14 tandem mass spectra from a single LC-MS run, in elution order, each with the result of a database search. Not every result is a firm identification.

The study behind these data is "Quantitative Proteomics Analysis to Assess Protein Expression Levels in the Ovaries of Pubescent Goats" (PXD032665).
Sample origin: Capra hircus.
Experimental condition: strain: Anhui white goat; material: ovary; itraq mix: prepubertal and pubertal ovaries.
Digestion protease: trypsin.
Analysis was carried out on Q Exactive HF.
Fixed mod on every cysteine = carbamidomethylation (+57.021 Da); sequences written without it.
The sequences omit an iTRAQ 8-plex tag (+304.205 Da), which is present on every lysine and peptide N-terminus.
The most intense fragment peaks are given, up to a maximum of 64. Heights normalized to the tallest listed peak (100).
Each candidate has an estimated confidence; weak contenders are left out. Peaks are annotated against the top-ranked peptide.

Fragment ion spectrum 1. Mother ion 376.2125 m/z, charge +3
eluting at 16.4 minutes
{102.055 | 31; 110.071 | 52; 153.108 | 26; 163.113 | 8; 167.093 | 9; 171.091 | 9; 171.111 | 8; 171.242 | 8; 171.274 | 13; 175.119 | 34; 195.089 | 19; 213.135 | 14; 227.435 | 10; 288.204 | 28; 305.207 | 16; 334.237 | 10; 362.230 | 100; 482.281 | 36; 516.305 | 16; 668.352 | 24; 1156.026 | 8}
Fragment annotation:
  175.119 y1
  288.204 y2
  213.135 y3²⁺
  482.281 y4
  668.352 y6
  362.230 b1
  516.305 b3
  334.237 a1
  167.093 internal GH-CO
  195.089 internal GH
  102.055 Imm-E
  110.071 Imm-H
Interpretation: GPGEGHLR
Confidence in the match: very high, 99%

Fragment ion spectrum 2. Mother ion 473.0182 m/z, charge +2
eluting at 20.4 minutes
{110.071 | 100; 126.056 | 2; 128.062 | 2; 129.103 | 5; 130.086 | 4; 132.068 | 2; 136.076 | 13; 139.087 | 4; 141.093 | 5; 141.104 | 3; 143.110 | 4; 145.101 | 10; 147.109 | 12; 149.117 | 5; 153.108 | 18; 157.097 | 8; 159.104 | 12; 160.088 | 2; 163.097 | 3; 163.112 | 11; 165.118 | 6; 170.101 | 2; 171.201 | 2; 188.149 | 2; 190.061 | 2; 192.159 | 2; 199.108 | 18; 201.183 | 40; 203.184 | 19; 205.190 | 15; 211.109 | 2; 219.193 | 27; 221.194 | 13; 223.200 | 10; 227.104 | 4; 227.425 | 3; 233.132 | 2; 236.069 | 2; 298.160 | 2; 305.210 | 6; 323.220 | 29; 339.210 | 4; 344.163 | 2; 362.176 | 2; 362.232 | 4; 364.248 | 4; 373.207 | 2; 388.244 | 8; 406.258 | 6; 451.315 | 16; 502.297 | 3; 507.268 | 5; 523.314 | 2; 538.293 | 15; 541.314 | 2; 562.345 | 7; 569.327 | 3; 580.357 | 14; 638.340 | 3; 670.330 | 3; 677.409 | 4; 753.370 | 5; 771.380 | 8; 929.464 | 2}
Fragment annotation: no ion series assigned
Interpretation: unassigned

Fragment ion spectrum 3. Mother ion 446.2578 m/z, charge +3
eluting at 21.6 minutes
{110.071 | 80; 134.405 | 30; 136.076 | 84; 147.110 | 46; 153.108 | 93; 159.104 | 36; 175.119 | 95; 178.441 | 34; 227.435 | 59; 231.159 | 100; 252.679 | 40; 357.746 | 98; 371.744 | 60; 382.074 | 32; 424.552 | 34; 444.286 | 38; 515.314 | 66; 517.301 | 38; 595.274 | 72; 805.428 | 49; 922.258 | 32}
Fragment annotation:
  175.119 y1
  595.274 y4
  805.428 y6
  231.159 b1²⁺
  371.744 b4²⁺
  517.301 b6²⁺
  515.314 b2-NH3
  136.076 Imm-Y
Interpretation: RAPIYQER
Confidence in the match: high, 85%

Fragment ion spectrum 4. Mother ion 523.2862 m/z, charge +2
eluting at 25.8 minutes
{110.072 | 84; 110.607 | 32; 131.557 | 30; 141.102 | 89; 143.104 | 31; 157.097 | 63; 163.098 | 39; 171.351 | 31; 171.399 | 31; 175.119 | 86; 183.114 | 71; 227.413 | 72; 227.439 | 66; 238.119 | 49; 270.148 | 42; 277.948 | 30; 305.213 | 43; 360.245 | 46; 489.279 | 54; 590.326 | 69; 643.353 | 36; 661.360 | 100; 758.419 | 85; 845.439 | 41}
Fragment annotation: no ion series assigned
Interpretation: unknown

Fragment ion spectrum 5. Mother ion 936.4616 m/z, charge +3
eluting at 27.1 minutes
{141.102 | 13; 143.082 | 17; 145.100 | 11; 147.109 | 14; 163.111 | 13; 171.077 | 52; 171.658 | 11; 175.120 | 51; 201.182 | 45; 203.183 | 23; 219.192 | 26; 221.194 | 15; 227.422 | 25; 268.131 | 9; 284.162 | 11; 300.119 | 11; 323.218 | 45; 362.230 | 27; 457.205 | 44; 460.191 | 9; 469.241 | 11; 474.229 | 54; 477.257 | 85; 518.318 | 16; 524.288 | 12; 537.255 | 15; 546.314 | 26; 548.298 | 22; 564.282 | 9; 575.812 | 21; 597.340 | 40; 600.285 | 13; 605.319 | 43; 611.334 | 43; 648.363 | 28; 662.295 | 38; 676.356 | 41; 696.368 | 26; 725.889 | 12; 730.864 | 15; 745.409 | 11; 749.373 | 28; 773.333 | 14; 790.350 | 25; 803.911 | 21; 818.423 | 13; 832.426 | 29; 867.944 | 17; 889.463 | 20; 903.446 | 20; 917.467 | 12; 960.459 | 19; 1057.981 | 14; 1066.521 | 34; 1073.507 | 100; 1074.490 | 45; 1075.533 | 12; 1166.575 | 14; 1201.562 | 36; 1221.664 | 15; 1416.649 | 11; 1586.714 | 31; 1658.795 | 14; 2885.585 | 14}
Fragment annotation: no ion series assigned
Interpretation: no confident match

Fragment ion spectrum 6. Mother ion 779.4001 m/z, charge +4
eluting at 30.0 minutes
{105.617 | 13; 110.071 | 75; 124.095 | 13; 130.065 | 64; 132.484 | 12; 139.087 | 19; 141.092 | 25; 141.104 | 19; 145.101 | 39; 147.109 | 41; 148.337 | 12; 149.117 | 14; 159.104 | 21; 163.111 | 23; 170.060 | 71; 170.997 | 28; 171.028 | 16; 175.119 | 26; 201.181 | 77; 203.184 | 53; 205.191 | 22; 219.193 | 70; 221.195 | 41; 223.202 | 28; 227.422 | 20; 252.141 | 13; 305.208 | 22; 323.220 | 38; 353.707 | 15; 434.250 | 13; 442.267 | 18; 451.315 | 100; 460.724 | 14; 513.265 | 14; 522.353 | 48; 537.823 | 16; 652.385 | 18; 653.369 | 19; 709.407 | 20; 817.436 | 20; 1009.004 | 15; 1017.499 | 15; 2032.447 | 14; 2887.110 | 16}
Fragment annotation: no ion series assigned
Interpretation: none found

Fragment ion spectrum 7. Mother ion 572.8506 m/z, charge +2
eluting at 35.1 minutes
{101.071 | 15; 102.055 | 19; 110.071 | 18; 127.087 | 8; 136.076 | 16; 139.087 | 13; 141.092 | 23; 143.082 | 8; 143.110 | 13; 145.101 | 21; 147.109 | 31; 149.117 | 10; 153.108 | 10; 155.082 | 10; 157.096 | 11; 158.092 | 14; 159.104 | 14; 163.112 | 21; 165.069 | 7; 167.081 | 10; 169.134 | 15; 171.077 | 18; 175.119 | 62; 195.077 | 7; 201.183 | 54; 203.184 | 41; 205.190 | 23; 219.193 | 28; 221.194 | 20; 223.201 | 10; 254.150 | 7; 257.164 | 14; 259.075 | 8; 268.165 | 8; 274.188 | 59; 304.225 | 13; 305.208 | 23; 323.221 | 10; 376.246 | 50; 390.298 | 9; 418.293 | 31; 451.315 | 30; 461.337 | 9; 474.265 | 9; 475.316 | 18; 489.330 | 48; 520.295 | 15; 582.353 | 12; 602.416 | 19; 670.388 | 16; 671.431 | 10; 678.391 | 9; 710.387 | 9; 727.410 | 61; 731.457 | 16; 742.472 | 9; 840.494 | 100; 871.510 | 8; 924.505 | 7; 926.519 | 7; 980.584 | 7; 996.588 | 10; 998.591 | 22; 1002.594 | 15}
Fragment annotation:
  175.119 y1
  274.188 y2
  474.265 y4
  670.388 y6
  727.410 y7
  418.293 b1
  475.316 b2
  671.431 b4
  742.472 b5
  871.510 b6
  158.092 y1-NH3
  257.164 y2-NH3
  710.387 y7-NH3
  390.298 a1
  254.150 internal GPV
  268.165 internal PVA
  102.055 Imm-E
Interpretation: LGPVAEVR
Confidence in the match: moderate, 80%

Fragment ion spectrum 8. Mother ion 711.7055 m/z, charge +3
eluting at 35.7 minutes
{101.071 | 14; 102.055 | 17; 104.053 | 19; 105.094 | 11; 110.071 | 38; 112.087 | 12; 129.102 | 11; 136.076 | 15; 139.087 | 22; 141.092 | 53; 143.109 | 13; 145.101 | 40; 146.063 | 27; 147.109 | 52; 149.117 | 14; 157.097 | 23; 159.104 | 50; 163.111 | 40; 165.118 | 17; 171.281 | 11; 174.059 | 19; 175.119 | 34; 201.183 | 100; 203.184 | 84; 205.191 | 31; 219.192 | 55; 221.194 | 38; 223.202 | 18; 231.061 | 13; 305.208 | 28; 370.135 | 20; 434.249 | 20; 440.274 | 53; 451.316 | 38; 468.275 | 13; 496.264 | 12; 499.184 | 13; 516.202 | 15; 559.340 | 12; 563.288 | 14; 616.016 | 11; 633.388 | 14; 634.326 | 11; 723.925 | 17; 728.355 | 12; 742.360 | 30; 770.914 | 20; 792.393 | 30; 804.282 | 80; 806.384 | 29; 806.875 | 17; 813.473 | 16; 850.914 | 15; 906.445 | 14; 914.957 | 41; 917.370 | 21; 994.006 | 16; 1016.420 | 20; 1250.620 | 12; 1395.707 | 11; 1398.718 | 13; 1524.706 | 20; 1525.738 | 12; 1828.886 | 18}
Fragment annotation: no ion series assigned
Interpretation: none found

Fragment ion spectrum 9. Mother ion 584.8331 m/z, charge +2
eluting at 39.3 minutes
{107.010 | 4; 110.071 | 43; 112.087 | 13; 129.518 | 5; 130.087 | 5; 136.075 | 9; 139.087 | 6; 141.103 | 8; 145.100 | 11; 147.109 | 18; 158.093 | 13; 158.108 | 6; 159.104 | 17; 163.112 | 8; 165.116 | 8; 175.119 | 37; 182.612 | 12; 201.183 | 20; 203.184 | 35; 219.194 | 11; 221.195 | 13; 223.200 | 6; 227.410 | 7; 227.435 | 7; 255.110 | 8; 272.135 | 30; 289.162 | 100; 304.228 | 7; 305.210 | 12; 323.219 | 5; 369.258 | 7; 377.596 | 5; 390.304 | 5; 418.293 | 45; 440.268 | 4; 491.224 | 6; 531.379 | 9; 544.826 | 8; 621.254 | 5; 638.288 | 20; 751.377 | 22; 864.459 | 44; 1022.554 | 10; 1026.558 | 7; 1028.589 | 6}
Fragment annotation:
  175.119 y1
  289.162 y2
  491.224 y4
  638.288 y5
  751.377 y6
  418.293 b1
  531.379 b2
  158.093 y1-NH3
  272.135 y2-NH3
  621.254 y5-NH3
  390.304 a1
  112.087 Imm-R-NH3
  305.210 cleaved tag
Interpretation: LIFSDNR
Confidence in the match: moderate, 70%

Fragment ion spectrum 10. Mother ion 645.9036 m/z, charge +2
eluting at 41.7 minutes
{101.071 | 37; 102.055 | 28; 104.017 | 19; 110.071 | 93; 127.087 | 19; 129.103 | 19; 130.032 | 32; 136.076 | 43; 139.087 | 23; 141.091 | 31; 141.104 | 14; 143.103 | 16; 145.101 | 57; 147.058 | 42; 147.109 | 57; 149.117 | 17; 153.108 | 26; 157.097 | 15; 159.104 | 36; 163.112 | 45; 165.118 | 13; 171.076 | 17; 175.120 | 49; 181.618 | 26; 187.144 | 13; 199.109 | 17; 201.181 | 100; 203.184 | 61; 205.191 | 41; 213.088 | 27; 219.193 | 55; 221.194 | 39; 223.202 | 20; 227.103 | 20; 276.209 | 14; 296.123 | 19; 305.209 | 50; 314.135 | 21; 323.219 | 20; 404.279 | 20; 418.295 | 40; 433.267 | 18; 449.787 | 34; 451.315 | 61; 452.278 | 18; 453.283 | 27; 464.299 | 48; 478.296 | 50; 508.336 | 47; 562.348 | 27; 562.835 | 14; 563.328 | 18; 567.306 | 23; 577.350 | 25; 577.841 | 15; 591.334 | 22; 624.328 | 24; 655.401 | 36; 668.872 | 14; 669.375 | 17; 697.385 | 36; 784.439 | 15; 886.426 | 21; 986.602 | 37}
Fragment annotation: no ion series assigned
Interpretation: unknown

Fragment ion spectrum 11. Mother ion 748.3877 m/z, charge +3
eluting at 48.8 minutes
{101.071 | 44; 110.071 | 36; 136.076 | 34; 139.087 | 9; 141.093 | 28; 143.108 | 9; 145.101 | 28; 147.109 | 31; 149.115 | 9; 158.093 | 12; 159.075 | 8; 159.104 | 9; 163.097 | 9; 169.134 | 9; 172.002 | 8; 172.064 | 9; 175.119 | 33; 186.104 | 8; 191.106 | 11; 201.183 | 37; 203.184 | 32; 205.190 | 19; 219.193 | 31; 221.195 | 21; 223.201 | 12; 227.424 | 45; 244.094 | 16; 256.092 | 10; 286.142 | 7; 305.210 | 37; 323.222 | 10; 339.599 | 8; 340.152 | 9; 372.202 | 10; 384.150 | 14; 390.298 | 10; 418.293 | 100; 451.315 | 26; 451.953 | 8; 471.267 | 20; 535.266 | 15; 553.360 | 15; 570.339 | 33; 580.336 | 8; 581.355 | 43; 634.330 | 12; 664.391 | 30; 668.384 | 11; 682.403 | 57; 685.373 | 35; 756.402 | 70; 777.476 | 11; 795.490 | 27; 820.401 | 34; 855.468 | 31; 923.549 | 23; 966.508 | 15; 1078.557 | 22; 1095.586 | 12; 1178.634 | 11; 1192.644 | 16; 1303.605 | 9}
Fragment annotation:
  175.119 y1
  535.266 y4
  634.330 y5
  820.401 y7
  418.293 b1
  581.355 b2
  682.403 b3
  795.490 b4
  923.549 b5
  1095.586 b7
  158.093 y1-NH3
  471.267 y4-CH4SO
  855.468 y8-CH4SO
  1303.605 y12-NH3
  664.391 b3-H2O
  777.476 b4-H2O
  1078.557 b7-NH3
  1178.634 b8-H2O
  390.298 a1
  553.360 a2
  101.071 Imm-Q
  136.076 Imm-Y
  305.210 cleaved tag
Interpretation: LYTLQDGTQVADVVM(ox)NR
Confidence in the match: high, 95%

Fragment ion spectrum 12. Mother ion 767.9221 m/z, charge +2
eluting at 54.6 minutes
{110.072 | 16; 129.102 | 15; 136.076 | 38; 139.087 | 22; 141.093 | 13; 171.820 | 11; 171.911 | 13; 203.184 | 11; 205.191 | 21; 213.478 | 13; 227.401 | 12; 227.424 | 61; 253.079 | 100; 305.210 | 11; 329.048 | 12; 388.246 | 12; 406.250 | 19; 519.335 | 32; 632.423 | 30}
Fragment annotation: no ion series assigned
Interpretation: no reliable match

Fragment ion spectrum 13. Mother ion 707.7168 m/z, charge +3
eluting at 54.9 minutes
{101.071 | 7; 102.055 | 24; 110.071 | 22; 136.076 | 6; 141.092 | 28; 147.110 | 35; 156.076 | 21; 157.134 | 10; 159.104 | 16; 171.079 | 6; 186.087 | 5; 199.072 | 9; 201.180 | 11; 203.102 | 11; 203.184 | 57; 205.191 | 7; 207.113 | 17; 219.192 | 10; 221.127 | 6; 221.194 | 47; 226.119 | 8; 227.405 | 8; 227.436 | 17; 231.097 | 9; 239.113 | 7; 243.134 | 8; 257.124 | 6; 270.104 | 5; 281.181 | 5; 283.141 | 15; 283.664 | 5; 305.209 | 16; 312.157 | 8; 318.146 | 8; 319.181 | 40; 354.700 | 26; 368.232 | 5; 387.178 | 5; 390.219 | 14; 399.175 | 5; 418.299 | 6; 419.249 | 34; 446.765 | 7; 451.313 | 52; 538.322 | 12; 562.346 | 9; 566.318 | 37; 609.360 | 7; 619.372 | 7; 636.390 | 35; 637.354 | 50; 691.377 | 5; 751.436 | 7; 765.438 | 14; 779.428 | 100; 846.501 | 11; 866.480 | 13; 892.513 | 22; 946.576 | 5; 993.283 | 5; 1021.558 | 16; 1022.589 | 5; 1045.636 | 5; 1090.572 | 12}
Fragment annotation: no ion series assigned
Interpretation: not identified

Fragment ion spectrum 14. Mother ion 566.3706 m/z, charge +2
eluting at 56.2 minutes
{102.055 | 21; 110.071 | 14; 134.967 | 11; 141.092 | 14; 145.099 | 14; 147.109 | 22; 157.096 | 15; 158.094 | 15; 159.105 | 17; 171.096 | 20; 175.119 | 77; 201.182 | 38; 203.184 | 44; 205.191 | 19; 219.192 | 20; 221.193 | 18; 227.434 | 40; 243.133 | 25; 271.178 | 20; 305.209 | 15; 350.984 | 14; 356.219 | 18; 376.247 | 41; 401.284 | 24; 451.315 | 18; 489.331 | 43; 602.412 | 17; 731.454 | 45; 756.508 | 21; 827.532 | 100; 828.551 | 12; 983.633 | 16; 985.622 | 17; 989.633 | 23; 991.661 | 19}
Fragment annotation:
  175.119 y1
  401.284 y3
  376.247 b1
  489.331 b2
  602.412 b3
  731.454 b4
  158.094 y1-NH3
  271.178 y2-NH3
  102.055 Imm-E
  305.209 cleaved tag
Interpretation: ALLELLR
Confidence in the match: low, 55%